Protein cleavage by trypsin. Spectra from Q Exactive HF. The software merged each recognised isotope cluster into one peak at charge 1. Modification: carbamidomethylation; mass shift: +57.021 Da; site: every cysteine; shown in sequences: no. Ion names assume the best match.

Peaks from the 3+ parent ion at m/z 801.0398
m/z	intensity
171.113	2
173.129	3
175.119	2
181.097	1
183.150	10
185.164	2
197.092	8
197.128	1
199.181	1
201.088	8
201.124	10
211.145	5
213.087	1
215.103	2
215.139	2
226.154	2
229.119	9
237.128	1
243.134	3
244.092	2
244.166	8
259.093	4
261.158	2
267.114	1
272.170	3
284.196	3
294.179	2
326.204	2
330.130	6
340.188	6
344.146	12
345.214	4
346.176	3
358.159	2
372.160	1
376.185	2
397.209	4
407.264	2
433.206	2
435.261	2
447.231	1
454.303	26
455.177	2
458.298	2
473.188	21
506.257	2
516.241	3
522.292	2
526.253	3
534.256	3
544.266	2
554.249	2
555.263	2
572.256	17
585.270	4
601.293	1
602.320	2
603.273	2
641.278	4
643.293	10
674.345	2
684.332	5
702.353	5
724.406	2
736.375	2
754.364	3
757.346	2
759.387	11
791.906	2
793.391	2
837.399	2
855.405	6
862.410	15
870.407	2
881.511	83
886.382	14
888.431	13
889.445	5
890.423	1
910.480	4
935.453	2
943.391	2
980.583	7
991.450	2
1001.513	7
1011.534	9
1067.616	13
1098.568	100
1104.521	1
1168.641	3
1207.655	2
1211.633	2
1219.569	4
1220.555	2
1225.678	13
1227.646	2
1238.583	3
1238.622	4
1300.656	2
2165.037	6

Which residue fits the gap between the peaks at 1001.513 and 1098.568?
The spacing of 97.055 matches proline (P), whose residue mass is 97.053.

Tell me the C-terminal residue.
Lysine, K.

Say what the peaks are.
244.17 [y2 +PK] | 345.21 [y3 +T] | 458.30 [y4 +I] | 759.39 [y7 +GED] | 888.43 [y8 +E] | 1001.51 [y9 +I] | 1098.57 [y10 +P] | 215.10 [b2 +[+42.0106]-TA] | 344.15 [b3 +E] | 473.19 [b4 +E] | 572.26 [b5 +V] | 643.29 [b6 +A] | 886.38 [b8 +NE] | 943.39 [b9 +G] | 226.15 [y2-H2O] | 197.09 [b2-H2O] | 455.18 [b4-H2O] | 554.25 [b5-H2O] | 330.13 [AEE internal] | 340.19 [PIE internal] | 358.16 [EEV internal] | 397.21 [PIEG internal] | 526.25 [PIEGE internal] | 641.28 [PIEGED internal]

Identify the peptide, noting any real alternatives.
[+42.0106]-TAEEVANEGCSIPIEGEDITPK (0.99)

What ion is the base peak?
Ion: y10. m/z: 1098.568. Corresponds to the last 10 residues (PIEGEDITPK), charge 1+.